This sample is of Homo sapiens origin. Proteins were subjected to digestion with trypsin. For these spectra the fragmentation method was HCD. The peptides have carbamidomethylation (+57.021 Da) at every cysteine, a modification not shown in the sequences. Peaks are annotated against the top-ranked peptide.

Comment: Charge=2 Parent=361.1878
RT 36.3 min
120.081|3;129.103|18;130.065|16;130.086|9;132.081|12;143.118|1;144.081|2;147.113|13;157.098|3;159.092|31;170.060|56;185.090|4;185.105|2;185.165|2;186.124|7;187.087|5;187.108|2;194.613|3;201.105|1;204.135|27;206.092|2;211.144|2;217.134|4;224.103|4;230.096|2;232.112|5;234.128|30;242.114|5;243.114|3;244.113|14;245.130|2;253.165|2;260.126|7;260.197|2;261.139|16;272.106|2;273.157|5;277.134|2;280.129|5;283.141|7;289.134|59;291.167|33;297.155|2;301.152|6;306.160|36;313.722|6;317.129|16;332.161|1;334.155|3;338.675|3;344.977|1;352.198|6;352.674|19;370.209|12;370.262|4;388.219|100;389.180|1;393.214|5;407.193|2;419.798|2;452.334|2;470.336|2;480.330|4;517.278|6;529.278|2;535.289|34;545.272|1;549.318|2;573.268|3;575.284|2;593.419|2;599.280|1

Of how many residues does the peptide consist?
Peptide length = 6 residues.

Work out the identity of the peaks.
147.113	y1 +K
204.135	y2 +G
291.167	y3 +S
388.219	y4 +P
194.613	y4^2
535.289	y5 +F
334.155	b2 +WF
129.103	y1-H2O
130.086	y1-NH3
186.124	y2-H2O
187.108	y2-NH3
273.157	y3-H2O
370.209	y4-H2O
517.278	y5-H2O
306.160	a2
352.674	parent-NH3^2
217.134	int. FP-CO
224.103	int. PSG-H2O
242.114	int. PSG
245.130	int. FP
332.161	int. FPS
389.180	int. FPSG
120.081	F immonium
159.092	W immonium

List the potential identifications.
WFPSGK, very high

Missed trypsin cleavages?
No missed sites.

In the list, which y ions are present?
y1, y2, y3, y4 and y5.